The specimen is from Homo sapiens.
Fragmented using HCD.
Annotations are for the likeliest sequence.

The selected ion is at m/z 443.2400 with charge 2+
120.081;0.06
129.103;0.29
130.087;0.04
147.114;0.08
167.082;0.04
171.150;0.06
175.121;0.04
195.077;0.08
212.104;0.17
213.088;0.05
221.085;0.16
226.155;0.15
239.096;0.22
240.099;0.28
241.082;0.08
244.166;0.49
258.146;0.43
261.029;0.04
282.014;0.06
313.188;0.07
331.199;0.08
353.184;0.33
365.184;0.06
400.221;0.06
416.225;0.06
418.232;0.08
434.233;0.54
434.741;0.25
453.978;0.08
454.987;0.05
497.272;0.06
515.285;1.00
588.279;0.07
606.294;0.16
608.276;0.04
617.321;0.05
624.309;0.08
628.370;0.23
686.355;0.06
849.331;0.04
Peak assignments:
147.114  y1 +K
244.166  y2 +P
331.199  y3 +S
418.232  y4 +S
515.285  y5 +P
258.146  y5^2
628.370  y6 +L
129.103  y1-18
130.087  y1-17
226.155  y2-18
313.188  y3-18
400.221  y4-18
497.272  y5-18
240.099  b2-18
241.082  b2-17
353.184  b3-18
434.233  precursor-18^2
Call: QELPSSPK
Chance of being right: 0.99
Modifications: none
Share of listed intensity explained: 68%
Bonds covered: 6 of 7
Residues the ladder does not order: Q1-E2